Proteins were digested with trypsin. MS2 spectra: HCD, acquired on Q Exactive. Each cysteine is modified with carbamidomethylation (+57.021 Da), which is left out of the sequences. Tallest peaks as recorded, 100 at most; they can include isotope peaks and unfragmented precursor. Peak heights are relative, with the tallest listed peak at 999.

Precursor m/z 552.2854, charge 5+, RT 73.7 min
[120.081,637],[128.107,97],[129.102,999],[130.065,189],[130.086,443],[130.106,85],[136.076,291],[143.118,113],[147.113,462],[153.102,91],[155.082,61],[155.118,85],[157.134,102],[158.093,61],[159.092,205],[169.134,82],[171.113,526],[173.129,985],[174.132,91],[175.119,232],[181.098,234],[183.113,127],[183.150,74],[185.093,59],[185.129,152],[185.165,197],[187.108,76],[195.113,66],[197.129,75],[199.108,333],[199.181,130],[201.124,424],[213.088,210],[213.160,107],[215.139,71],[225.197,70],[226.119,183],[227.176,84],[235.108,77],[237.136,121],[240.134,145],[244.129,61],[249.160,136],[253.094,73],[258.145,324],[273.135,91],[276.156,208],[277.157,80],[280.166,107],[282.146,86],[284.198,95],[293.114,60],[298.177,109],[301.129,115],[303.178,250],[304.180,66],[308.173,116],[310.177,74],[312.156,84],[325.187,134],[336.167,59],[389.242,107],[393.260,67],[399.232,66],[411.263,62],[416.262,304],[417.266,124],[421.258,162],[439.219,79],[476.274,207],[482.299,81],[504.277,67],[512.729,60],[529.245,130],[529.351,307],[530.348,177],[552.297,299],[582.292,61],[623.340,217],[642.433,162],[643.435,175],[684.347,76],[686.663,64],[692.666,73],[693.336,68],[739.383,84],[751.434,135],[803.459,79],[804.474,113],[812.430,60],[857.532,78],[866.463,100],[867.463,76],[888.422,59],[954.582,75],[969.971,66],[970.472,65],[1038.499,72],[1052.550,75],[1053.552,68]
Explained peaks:
  147.113 y1 +K
  276.156 y2 +E
  389.242 y3 +L
  476.274 y4 +S
  623.340 y5 +F
  751.434 y6 +K
  866.463 y7 +D
  1052.550 y8 +W
  888.422 y14^2
  969.971 y15^2 +Y
  1038.499 y16^2 +H
  692.666 y16^3
  199.108 b2 +TP
  399.232 b4 +TV
  129.102 y1-H2O
  130.086 y1-NH3
  258.145 y2-H2O
  582.292 y9-NH3^2
  181.098 b2-H2O
  282.146 b3-H2O
  171.113 a2
  280.166 internal PTV-H2O
  284.198 internal VIA
  298.177 internal PTV
  308.173 internal AVH
  411.263 internal PTVI
  421.258 internal IAVH
  482.299 internal PTVIA
  529.245 internal HYLD
  120.081 immonium F
  136.076 immonium Y
  159.092 immonium W
  130.106 y1-H2O M+1
  277.157 y2 M+1
  867.463 y7 M+1
  970.472 y15^2 M+1
  1053.552 y8 M+1
Candidate: TPTVIAVHYLDHTEQWDKFSLEK
Reliability: secure, 99%
Modified residues: none; Molecular formula: C127H189N31O38; Precursor mass error: +3.5 ppm; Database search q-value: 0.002; Precursor neutral mass: 2756.391 Da